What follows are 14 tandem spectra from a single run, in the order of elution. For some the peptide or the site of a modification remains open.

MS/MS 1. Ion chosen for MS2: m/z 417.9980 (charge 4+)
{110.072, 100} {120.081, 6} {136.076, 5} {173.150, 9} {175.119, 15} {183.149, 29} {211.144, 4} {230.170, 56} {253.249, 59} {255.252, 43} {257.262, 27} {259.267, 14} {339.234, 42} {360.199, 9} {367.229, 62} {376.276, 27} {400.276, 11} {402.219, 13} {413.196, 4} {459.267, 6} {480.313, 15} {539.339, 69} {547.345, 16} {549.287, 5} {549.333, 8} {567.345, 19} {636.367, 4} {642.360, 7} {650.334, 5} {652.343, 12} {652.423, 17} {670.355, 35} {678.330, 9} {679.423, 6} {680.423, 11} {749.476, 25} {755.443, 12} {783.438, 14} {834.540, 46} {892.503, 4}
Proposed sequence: [+229.1629]-HLSCLHPIYK[+229.1629] (0.90)
Interpreted peaks:
{110.072, 100} [immonium H] {120.081, 6} [?] {136.076, 5} [immonium Y] {173.150, 9} [?] {175.119, 15} [?] {183.149, 29} [internal PI-CO] {211.144, 4} [internal PI] {230.170, 56} [tag ion] {253.249, 59} [?] {255.252, 43} [?] {257.262, 27} [?] {259.267, 14} [?] {339.234, 42} [a1] {360.199, 9} [?] {367.229, 62} [b1] {376.276, 27} [y1] {400.276, 11} [?] {402.219, 13} [?] {413.196, 4} [?] {459.267, 6} [?] {480.313, 15} [b2] {539.339, 69} [y2] {547.345, 16} [?] {549.287, 5} [?] {549.333, 8} [b3-H2O] {567.345, 19} [b3] {636.367, 4} [?] {642.360, 7} [a4] {650.334, 5} [?] {652.343, 12} [b4-H2O] {652.423, 17} [y3] {670.355, 35} [b4] {678.330, 9} [?] {679.423, 6} [?] {680.423, 11} [?] {749.476, 25} [y4] {755.443, 12} [a5] {783.438, 14} [b5] {834.540, 46} [?] {892.503, 4} [?]

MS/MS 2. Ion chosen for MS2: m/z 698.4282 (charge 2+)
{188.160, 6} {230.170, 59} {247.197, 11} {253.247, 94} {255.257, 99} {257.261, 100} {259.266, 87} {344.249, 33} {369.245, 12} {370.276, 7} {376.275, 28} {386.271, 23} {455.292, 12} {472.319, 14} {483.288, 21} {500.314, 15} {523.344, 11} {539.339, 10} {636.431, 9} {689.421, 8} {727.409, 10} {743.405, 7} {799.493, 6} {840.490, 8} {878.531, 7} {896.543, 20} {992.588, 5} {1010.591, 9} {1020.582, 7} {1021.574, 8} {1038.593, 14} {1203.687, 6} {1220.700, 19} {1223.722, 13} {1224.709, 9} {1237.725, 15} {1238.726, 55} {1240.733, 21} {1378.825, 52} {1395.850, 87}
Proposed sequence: (+229.16)-RNP(+15.99)FLFK(+229.16) (0.45)
Interpreted peaks:
{188.160, 6} [?] {230.170, 59} [tag ion] {247.197, 11} [?] {253.247, 94} [?] {255.257, 99} [?] {257.261, 100} [?] {259.266, 87} [?] {344.249, 33} [?] {369.245, 12} [?] {370.276, 7} [?] {376.275, 28} [y1] {386.271, 23} [b1] {455.292, 12} [?] {472.319, 14} [a2] {483.288, 21} [b2-NH3] {500.314, 15} [b2] {523.344, 11} [y2] {539.339, 10} [?] {636.431, 9} [y3] {689.421, 8} [parent-H2O++] {727.409, 10} [?] {743.405, 7} [b4-NH3] {799.493, 6} [?] {840.490, 8} [?] {878.531, 7} [?] {896.543, 20} [y5] {992.588, 5} [a6] {1010.591, 9} [y6] {1020.582, 7} [b6] {1021.574, 8} [?] {1038.593, 14} [?] {1203.687, 6} [?] {1220.700, 19} [?] {1223.722, 13} [?] {1224.709, 9} [?] {1237.725, 15} [?] {1238.726, 55} [?] {1240.733, 21} [?] {1378.825, 52} [?] {1395.850, 87} [parent]

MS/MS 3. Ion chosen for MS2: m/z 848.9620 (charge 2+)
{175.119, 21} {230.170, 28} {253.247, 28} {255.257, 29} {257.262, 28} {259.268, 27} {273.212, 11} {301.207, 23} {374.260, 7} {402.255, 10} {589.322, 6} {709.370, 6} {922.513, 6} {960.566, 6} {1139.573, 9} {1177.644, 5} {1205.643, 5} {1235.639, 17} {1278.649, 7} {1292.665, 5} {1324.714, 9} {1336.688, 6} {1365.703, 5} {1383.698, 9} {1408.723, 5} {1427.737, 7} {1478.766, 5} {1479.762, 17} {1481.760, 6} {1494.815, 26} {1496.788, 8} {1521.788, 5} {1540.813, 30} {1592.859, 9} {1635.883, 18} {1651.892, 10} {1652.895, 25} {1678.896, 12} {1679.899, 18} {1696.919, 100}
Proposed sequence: (+229.16)-ATPSEVLANAFGLR + a sodium ion in place of a proton (+21.982 Da) (site open) (0.40)
Interpreted peaks:
{175.119, 21} [y1] {230.170, 28} [tag ion] {253.247, 28} [?] {255.257, 29} [?] {257.262, 28} [?] {259.268, 27} [?] {273.212, 11} [a1] {301.207, 23} [b1] {374.260, 7} [a2] {402.255, 10} [b2] {589.322, 6} [?] {709.370, 6} [?] {922.513, 6} [?] {960.566, 6} [y9] {1139.573, 9} [?] {1177.644, 5} [a10] {1205.643, 5} [b10] {1235.639, 17} [?] {1278.649, 7} [y12-NH3] {1292.665, 5} [?] {1324.714, 9} [?] {1336.688, 6} [?] {1365.703, 5} [?] {1383.698, 9} [?] {1408.723, 5} [?] {1427.737, 7} [?] {1478.766, 5} [?] {1479.762, 17} [?] {1481.760, 6} [?] {1494.815, 26} [?] {1496.788, 8} [?] {1521.788, 5} [?] {1540.813, 30} [?] {1592.859, 9} [?] {1635.883, 18} [?] {1651.892, 10} [?] {1652.895, 25} [?] {1678.896, 12} [?] {1679.899, 18} [?] {1696.919, 100} [parent]

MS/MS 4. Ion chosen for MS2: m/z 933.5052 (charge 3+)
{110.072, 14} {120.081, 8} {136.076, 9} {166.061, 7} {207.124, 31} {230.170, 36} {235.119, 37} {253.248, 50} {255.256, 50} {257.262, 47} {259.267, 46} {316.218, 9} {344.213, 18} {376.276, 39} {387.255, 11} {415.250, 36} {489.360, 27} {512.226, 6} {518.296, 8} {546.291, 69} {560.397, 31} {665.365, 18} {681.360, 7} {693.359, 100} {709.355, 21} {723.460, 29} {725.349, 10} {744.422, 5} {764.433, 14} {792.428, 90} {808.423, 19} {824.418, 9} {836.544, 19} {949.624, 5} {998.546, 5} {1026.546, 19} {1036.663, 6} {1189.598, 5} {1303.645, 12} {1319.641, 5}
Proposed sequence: (+229.16)-NTM(+15.99)FVPHYNLNAN(+0.98)SIIYALK(+229.16) (0.35); (+229.16)-NTM(+15.99)FVPHYNLN(+0.98)ANSIIYALK(+229.16) (0.20); (+229.16)-NTM(+15.99)FVPHYN(+0.98)LNANSIIYALK(+229.16) (0.15); (+229.16)-NTM(+15.99)FVPHYNLNANSIIYALK(+229.16) picked at isotope +1 (0.10)
Interpreted peaks, taking the likeliest candidate:
{110.072, 14} [immonium H] {120.081, 8} [immonium F] {136.076, 9} [immonium Y] {166.061, 7} [?] {207.124, 31} [?] {230.170, 36} [tag ion] {235.119, 37} [?] {253.248, 50} [?] {255.256, 50} [?] {257.262, 47} [?] {259.267, 46} [?] {316.218, 9} [a1] {344.213, 18} [b1] {376.276, 39} [y1] {387.255, 11} [?] {415.250, 36} [?] {489.360, 27} [y2] {512.226, 6} [internal PHYN] {518.296, 8} [?] {546.291, 69} [?] {560.397, 31} [y3] {665.365, 18} [?] {681.360, 7} [?] {693.359, 100} [?] {709.355, 21} [?] {723.460, 29} [y4] {725.349, 10} [?] {744.422, 5} [?] {764.433, 14} [?] {792.428, 90} [?] {808.423, 19} [?] {824.418, 9} [b12++] {836.544, 19} [y5] {949.624, 5} [y6] {998.546, 5} [?] {1026.546, 19} [?] {1036.663, 6} [y7] {1189.598, 5} [?] {1303.645, 12} [?] {1319.641, 5} [?]

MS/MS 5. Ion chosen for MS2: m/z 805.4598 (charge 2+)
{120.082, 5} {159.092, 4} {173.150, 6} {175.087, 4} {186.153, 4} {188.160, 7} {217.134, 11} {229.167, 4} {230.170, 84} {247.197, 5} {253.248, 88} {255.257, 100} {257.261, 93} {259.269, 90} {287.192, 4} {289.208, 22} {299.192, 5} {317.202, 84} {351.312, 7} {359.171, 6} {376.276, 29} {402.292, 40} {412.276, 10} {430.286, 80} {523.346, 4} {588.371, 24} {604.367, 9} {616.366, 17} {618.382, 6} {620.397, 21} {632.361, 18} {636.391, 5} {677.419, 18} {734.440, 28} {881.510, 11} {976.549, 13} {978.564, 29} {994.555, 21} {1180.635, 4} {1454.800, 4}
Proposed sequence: unassigned

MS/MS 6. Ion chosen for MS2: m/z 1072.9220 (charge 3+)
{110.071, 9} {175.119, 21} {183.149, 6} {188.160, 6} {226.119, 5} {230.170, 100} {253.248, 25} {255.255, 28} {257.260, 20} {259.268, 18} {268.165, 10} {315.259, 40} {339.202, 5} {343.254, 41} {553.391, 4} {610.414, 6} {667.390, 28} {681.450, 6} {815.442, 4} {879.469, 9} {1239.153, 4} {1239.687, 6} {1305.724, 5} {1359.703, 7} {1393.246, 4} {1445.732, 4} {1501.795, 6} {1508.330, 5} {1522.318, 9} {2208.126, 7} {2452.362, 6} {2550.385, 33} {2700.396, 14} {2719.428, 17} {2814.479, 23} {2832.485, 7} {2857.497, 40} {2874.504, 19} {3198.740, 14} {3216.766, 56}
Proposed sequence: (+229.16)-LPLGAPALMMSPQAVSPGLVRPDLLHER and a sodium ion in place of a proton (+21.982 Da), position not fixed by the fragments (0.40)
Interpreted peaks:
{110.071, 9} [immonium H] {175.119, 21} [y1] {183.149, 6} [?] {188.160, 6} [?] {226.119, 5} [internal GAP] {230.170, 100} [tag ion] {253.248, 25} [?] {255.255, 28} [?] {257.260, 20} [?] {259.268, 18} [?] {268.165, 10} [internal PLG] {315.259, 40} [a1] {339.202, 5} [internal PLGA] {343.254, 41} [b1] {553.391, 4} [b3] {610.414, 6} [b4] {667.390, 28} [y5] {681.450, 6} [b5] {815.442, 4} [?] {879.469, 9} [?] {1239.153, 4} [?] {1239.687, 6} [?] {1305.724, 5} [?] {1359.703, 7} [?] {1393.246, 4} [?] {1445.732, 4} [?] {1501.795, 6} [?] {1508.330, 5} [?] {1522.318, 9} [?] {2208.126, 7} [?] {2452.362, 6} [?] {2550.385, 33} [b23] {2700.396, 14} [?] {2719.428, 17} [?] {2814.479, 23} [?] {2832.485, 7} [?] {2857.497, 40} [y27-NH3] {2874.504, 19} [y27] {3198.740, 14} [?] {3216.766, 56} [parent]

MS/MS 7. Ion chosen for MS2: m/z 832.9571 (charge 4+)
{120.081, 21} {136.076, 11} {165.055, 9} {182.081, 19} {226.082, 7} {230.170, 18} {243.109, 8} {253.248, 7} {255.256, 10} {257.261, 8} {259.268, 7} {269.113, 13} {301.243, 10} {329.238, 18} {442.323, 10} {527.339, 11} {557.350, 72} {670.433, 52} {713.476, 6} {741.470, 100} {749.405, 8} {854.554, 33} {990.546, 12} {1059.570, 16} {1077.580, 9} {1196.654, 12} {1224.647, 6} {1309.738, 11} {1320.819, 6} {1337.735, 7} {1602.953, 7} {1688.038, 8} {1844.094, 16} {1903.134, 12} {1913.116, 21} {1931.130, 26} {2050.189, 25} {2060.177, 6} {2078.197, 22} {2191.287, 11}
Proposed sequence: (+229.16)-VLDLAIPVNRPGQLQSFLLSGNQNQQSY (0.99)
Calculated mass: 3327.7778 Da
Interpreted peaks:
{120.081, 21} [immonium F] {136.076, 11} [immonium Y] {165.055, 9} [?] {182.081, 19} [y1] {226.082, 7} [?] {230.170, 18} [tag ion] {243.109, 8} [internal NQ] {253.248, 7} [?] {255.256, 10} [?] {257.261, 8} [?] {259.268, 7} [?] {269.113, 13} [y2] {301.243, 10} [a1] {329.238, 18} [b1] {442.323, 10} [b2] {527.339, 11} [?] {557.350, 72} [b3] {670.433, 52} [b4] {713.476, 6} [a5] {741.470, 100} [b5] {749.405, 8} [?] {854.554, 33} [b6] {990.546, 12} [?] {1059.570, 16} [?] {1077.580, 9} [?] {1196.654, 12} [?] {1224.647, 6} [?] {1309.738, 11} [?] {1320.819, 6} [b10] {1337.735, 7} [?] {1602.953, 7} [b13] {1688.038, 8} [?] {1844.094, 16} [b15] {1903.134, 12} [a16] {1913.116, 21} [b16-H2O] {1931.130, 26} [b16] {2050.189, 25} [a17] {2060.177, 6} [b17-H2O] {2078.197, 22} [b17] {2191.287, 11} [b18]

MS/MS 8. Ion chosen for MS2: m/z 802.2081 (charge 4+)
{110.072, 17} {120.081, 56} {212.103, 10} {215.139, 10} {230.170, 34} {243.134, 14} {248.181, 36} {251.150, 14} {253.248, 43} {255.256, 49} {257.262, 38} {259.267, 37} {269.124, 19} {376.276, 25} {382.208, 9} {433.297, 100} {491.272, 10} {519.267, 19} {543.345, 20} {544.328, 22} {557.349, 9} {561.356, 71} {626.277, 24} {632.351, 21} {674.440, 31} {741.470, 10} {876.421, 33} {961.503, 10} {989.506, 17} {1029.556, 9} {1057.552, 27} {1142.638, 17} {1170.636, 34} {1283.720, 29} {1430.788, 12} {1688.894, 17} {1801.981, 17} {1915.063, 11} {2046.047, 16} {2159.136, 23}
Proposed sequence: (+229.16)-TIDPNGLHLPSFSPS(+27.99)PQLIFIIQGK(+229.16) (0.10); (+229.16)-TIDPNGLHLPSFS(+27.99)PSPQLIFIIQGK(+229.16) (0.10); (+229.16)-TIDPNGLHLPS(+27.99)FSPSPQLIFIIQGK(+229.16) (0.10); (+229.16)-T(+27.99)IDPNGLHLPSFSPSPQLIFIIQGK(+229.16) (0.05)
Interpreted peaks, taking the likeliest candidate:
{110.072, 17} [immonium H] {120.081, 56} [immonium F] {212.103, 10} [?] {215.139, 10} [?] {230.170, 34} [tag ion] {243.134, 14} [?] {248.181, 36} [?] {251.150, 14} [?] {253.248, 43} [?] {255.256, 49} [?] {257.262, 38} [?] {259.267, 37} [?] {269.124, 19} [internal PNG] {376.276, 25} [y1] {382.208, 9} [internal PNGL] {433.297, 100} [y2] {491.272, 10} [?] {519.267, 19} [internal PNGLH] {543.345, 20} [y3-H2O] {544.328, 22} [y3-NH3] {557.349, 9} [?] {561.356, 71} [y3] {626.277, 24} [?] {632.351, 21} [internal PNGLHL] {674.440, 31} [y4] {741.470, 10} [?] {876.421, 33} [?] {961.503, 10} [?] {989.506, 17} [?] {1029.556, 9} [?] {1057.552, 27} [?] {1142.638, 17} [?] {1170.636, 34} [?] {1283.720, 29} [?] {1430.788, 12} [?] {1688.894, 17} [b14-NH3] {1801.981, 17} [?] {1915.063, 11} [?] {2046.047, 16} [b17] {2159.136, 23} [b18]

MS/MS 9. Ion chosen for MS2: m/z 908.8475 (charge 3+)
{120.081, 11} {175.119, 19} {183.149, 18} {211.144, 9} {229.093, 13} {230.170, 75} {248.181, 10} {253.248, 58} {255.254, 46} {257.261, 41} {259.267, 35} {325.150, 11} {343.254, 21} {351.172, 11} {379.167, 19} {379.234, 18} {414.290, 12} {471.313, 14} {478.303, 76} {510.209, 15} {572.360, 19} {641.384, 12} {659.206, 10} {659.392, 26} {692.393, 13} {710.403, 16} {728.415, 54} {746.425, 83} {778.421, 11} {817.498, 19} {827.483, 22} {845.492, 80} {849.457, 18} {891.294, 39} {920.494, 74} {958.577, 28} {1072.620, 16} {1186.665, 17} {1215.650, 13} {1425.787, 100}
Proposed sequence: (+229.16)-LAGTSSVINNLPLD(-18.01)VVAATFNLQR (0.85)
Calculated mass: 2723.5173 Da
Interpreted peaks:
{120.081, 11} [immonium F] {175.119, 19} [y1] {183.149, 18} [internal LP-CO] {211.144, 9} [internal LP] {229.093, 13} [internal NN] {230.170, 75} [tag ion] {248.181, 10} [?] {253.248, 58} [?] {255.254, 46} [?] {257.261, 41} [?] {259.267, 35} [?] {325.150, 11} [?] {343.254, 21} [b1] {351.172, 11} [?] {379.167, 19} [?] {379.234, 18} [?] {414.290, 12} [b2] {471.313, 14} [b3] {478.303, 76} [?] {510.209, 15} [?] {572.360, 19} [b4] {641.384, 12} [b5-H2O] {659.206, 10} [?] {659.392, 26} [b5] {692.393, 13} [?] {710.403, 16} [?] {728.415, 54} [b6-H2O] {746.425, 83} [b6] {778.421, 11} [y6] {817.498, 19} [a7] {827.483, 22} [b7-H2O] {845.492, 80} [b7] {849.457, 18} [y7] {891.294, 39} [?] {920.494, 74} [y8] {958.577, 28} [b8] {1072.620, 16} [b9] {1186.665, 17} [b10] {1215.650, 13} [y11] {1425.787, 100} [y13]

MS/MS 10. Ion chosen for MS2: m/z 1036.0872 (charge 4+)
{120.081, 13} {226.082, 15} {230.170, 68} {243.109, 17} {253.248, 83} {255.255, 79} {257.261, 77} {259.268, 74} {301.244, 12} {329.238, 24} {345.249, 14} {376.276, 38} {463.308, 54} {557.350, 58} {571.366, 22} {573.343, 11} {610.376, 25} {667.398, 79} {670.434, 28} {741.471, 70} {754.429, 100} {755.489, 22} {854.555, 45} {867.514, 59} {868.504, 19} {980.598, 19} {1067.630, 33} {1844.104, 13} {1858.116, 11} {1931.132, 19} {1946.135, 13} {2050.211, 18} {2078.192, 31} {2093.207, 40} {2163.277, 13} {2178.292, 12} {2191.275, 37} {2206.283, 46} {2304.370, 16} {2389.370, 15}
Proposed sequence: no peptide assigned

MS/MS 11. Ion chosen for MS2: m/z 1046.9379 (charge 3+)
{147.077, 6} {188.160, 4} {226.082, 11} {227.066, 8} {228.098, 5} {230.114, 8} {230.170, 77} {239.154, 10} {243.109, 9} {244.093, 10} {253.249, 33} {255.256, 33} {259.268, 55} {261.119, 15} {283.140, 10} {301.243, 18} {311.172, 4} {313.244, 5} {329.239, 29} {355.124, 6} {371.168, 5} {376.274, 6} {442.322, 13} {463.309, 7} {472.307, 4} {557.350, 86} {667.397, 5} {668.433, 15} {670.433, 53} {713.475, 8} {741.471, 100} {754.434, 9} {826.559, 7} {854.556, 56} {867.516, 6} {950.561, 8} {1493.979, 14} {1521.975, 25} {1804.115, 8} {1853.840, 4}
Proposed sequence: (+229.16)-VLDLAIPVNK(+229.16)PGQLQSFLLSGTQNQ (0.90)
Calculated mass: 3137.7854 Da
Interpreted peaks:
{147.077, 6} [y1] {188.160, 4} [?] {226.082, 11} [?] {227.066, 8} [?] {228.098, 5} [?] {230.114, 8} [internal TQ] {230.170, 77} [tag ion] {239.154, 10} [?] {243.109, 9} [y2-H2O] {244.093, 10} [y2-NH3] {253.249, 33} [?] {255.256, 33} [?] {259.268, 55} [?] {261.119, 15} [y2] {283.140, 10} [internal PGQ] {301.243, 18} [a1] {311.172, 4} [internal PVN] {313.244, 5} [?] {329.239, 29} [b1] {355.124, 6} [?] {371.168, 5} [y3-H2O] {376.274, 6} [?] {442.322, 13} [b2] {463.309, 7} [?] {472.307, 4} [internal NK(+229.16)] {557.350, 86} [b3] {667.397, 5} [?] {668.433, 15} [internal PVNK(+229.16)] {670.433, 53} [b4] {713.475, 8} [a5] {741.471, 100} [b5] {754.434, 9} [?] {826.559, 7} [a6] {854.556, 56} [b6] {867.516, 6} [?] {950.561, 8} [?] {1493.979, 14} [a10] {1521.975, 25} [b10] {1804.115, 8} [b13] {1853.840, 4} [?]

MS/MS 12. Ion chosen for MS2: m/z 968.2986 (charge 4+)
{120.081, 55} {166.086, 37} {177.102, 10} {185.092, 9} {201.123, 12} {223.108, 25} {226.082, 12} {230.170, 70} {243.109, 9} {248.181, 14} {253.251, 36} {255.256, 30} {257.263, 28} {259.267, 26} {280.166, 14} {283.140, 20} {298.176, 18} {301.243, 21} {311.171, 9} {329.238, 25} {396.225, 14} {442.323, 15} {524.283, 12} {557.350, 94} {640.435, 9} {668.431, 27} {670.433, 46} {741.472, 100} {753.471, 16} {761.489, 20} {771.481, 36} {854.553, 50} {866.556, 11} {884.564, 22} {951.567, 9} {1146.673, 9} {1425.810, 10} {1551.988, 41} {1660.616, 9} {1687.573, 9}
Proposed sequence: (+229.16)-VLDLTIPVNK(+229.16)PGQLQSFLLSGTQNQPSLLSGF (0.90)
Calculated mass: 3869.1708 Da
Interpreted peaks:
{120.081, 55} [immonium F] {166.086, 37} [y1] {177.102, 10} [?] {185.092, 9} [internal PS] {201.123, 12} [internal LS] {223.108, 25} [y2] {226.082, 12} [?] {230.170, 70} [tag ion] {243.109, 9} [internal QN] {248.181, 14} [?] {253.251, 36} [?] {255.256, 30} [?] {257.263, 28} [?] {259.267, 26} [?] {280.166, 14} [internal PSL-H2O] {283.140, 20} [internal PGQ] {298.176, 18} [internal PSL] {301.243, 21} [a1] {311.171, 9} [internal PVN] {329.238, 25} [b1] {396.225, 14} [internal PGQL] {442.323, 15} [b2] {524.283, 12} [internal PGQLQ] {557.350, 94} [b3] {640.435, 9} [?] {668.431, 27} [internal PVNK(+229.16)] {670.433, 46} [b4] {741.472, 100} [?] {753.471, 16} [b5-H2O] {761.489, 20} [?] {771.481, 36} [b5] {854.553, 50} [?] {866.556, 11} [b6-H2O] {884.564, 22} [b6] {951.567, 9} [?] {1146.673, 9} [b17-NH3++] {1425.810, 10} [?] {1551.988, 41} [b10] {1660.616, 9} [?] {1687.573, 9} [?]

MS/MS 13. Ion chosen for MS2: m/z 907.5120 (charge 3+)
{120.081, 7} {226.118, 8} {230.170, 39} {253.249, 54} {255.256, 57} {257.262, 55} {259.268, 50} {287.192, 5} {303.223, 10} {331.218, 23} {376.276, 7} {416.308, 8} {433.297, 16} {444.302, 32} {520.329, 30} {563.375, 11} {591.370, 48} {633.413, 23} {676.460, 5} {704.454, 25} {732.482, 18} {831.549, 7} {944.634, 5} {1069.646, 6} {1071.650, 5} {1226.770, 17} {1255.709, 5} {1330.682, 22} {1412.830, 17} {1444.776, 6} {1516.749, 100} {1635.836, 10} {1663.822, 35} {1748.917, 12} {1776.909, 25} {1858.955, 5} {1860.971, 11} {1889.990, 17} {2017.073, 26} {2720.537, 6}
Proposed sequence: (+229.16)-TLFLPQYTDADFILVVLSGK(+229.16) with a sodium ion in place of a proton (+21.982 Da); the site is not settled (0.45); (+229.16)-TIFLPQYTDADFILVVLSGK(+229.16) + a sodium ion in place of a proton (+21.982 Da) (site open) (0.45)
Interpreted peaks, taking the likeliest candidate:
{120.081, 7} [immonium F] {226.118, 8} [internal PQ] {230.170, 39} [tag ion] {253.249, 54} [?] {255.256, 57} [?] {257.262, 55} [?] {259.268, 50} [?] {287.192, 5} [?] {303.223, 10} [a1] {331.218, 23} [b1] {376.276, 7} [y1] {416.308, 8} [a2] {433.297, 16} [y2] {444.302, 32} [b2] {520.329, 30} [y3] {563.375, 11} [a3] {591.370, 48} [b3] {633.413, 23} [y4] {676.460, 5} [a4] {704.454, 25} [b4] {732.482, 18} [y5] {831.549, 7} [y6] {944.634, 5} [y7] {1069.646, 6} [?] {1071.650, 5} [?] {1226.770, 17} [?] {1255.709, 5} [?] {1330.682, 22} [?] {1412.830, 17} [y11] {1444.776, 6} [?] {1516.749, 100} [b11] {1635.836, 10} [?] {1663.822, 35} [b12] {1748.917, 12} [a13] {1776.909, 25} [b13] {1858.955, 5} [?] {1860.971, 11} [?] {1889.990, 17} [b14] {2017.073, 26} [y16] {2720.537, 6} [parent]

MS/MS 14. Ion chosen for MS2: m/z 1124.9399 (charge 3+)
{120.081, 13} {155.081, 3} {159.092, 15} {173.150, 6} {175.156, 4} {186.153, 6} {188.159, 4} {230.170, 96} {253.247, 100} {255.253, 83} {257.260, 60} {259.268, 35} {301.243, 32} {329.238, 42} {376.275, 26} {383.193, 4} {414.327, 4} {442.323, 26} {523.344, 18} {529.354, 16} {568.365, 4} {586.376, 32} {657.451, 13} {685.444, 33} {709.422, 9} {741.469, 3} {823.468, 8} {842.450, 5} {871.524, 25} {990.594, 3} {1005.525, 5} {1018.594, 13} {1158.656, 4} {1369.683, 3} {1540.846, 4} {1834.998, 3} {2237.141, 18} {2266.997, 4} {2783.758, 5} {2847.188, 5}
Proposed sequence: (+229.16)-VLSGVWFLSTGGVEGNPGIDTIVNWFK(+229.16) with a sodium ion in place of a proton (+21.982 Da) (unlocalised) (0.90)
Interpreted peaks:
{120.081, 13} [immonium F] {155.081, 3} [internal PG] {159.092, 15} [immonium W] {173.150, 6} [?] {175.156, 4} [?] {186.153, 6} [?] {188.159, 4} [?] {230.170, 96} [tag ion] {253.247, 100} [?] {255.253, 83} [?] {257.260, 60} [?] {259.268, 35} [?] {301.243, 32} [a1] {329.238, 42} [b1] {376.275, 26} [y1] {383.193, 4} [?] {414.327, 4} [a2] {442.323, 26} [b2] {523.344, 18} [y2] {529.354, 16} [b3] {568.365, 4} [b4-H2O] {586.376, 32} [b4] {657.451, 13} [a5] {685.444, 33} [b5] {709.422, 9} [y3] {741.469, 3} [?] {823.468, 8} [y4] {842.450, 5} [?] {871.524, 25} [b6] {990.594, 3} [a7] {1005.525, 5} [?] {1018.594, 13} [b7] {1158.656, 4} [?] {1369.683, 3} [?] {1540.846, 4} [y11] {1834.998, 3} [?] {2237.141, 18} [b20] {2266.997, 4} [?] {2783.758, 5} [?] {2847.188, 5} [?]

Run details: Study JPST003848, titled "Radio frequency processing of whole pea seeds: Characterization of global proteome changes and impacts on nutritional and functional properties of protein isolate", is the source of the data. Sample organism: Lathyrus oleraceus subsp. oleraceus. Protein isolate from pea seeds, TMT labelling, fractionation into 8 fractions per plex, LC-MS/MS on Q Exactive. Experimental condition: material: seed protein isolate. Digestion of the proteins employed trypsin. Run on Q Exactive.